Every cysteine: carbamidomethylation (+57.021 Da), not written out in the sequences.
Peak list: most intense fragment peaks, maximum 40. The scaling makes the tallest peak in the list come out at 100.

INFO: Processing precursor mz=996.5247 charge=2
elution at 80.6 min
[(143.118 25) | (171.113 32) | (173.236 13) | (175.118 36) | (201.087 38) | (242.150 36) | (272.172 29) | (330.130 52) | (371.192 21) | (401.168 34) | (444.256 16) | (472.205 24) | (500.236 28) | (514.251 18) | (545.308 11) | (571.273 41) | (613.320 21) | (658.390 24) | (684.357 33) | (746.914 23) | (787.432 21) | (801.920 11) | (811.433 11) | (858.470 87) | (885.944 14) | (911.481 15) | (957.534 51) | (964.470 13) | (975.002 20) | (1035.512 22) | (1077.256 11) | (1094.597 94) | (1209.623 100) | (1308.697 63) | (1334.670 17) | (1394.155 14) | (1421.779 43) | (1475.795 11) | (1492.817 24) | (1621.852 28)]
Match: AVAEEALVDHVAELTATPR 0.99
Formula: C86H142N24O30
Calculated monoisotopic mass: 1991.0324 Da
Error: +1.2 ppm
Matched intensity: 87%
Source protein: Unconventional myosin-Ig (MYO1G, B0I1T2)
Protein's organism: Homo sapiens
Fragment ions: 143.118 = a2+; 171.113 = b2+; 175.118 = y1+; 201.087 = int. AE; 242.150 = b3+; 272.172 = y2+; 330.130 = int. AEE; 371.192 = b4+; 401.168 = int. AEEA; 444.256 = y4+; 500.236 = b5+; 545.308 = y5+; 571.273 = b6+; 658.390 = y6+; 684.357 = b7+; 746.914 = y14++; 787.432 = y7+; 811.433 = y15++; 858.470 = y8+; 911.481 = y17++; 957.534 = y9+; 1035.512 = b10+; 1094.597 = y10+; 1209.623 = y11+; 1308.697 = y12+; 1334.670 = b13+; 1421.779 = y13+; 1475.795 = y14-NH3+; 1492.817 = y14+; 1621.852 = y15+

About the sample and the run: Organism: Homo sapiens. Recorded for this sample: clinical group: histologically normal; time: adult; material: CD4+ T cells; extract: basic reversed-phase peptide fractionation; method: basic reversed-phase fractionation, LTQ Orbitrap Elite; fraction: 07. Spectra were acquired by HCD fragmentation.